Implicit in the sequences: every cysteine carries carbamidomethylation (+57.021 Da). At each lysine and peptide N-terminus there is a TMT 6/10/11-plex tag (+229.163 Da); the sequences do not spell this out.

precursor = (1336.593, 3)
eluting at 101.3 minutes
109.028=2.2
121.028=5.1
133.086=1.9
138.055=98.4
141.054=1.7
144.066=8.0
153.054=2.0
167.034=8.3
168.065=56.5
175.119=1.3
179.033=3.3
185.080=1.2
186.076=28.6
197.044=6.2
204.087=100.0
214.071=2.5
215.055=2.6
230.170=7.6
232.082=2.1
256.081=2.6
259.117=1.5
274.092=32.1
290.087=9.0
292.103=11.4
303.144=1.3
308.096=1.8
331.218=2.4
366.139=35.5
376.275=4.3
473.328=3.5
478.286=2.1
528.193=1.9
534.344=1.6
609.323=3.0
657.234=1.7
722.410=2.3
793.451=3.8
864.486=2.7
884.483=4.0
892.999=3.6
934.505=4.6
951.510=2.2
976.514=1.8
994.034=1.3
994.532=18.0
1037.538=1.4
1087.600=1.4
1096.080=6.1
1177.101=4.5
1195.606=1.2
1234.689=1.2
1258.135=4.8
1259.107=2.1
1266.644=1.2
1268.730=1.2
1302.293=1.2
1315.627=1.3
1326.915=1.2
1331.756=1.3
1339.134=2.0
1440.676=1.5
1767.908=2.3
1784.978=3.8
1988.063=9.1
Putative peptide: TFMLAASWN[+2220.7674]GTK isolated at M+2
How sure: strong, 90%
Modified residues: an N-glycan of composition HexNAc4Hex5NeuAc1NeuGc1 on N9
Elemental formula: C160[13C]8H267N23[15N]2O83S
Order not shown by the fragments: W8-N9, G10-T11
Marked peaks:
376.275  y1
534.344  y3
331.218  b1
478.286  b2
609.323  b3
722.410  b4
793.451  b5
864.486  b6
951.510  b7
138.055  HexNAc fragment
144.066  HexNAc fragment
168.065  HexNAc-2H2O
186.076  HexNAc-H2O
204.087  HexNAc
274.092  NeuAc-H2O
290.087  NeuGc-H2O
292.103  NeuAc
308.096  NeuGc
366.139  HexHexNAc
528.193  Hex2HexNAc
657.234  HexHexNAcNeuAc
892.999  Y0 2+
994.532  Y1 2+
1096.080  Y2 2+
1177.101  Y3 2+
1258.135  Y4 2+
1339.134  Y5 2+
1784.978  Y0
1988.063  Y1
230.170  tag ion

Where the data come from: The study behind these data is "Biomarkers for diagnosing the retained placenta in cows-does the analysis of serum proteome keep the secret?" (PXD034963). The biological source of the sample is Bos taurus. Experimental condition: material: serum; time: 12-24 h after calving; mixed groups: retained placenta and physiologic puerperium samples plus pooled internal standard. The peptides come from proteins digested with trypsin. Acquisition instrument: Q Exactive.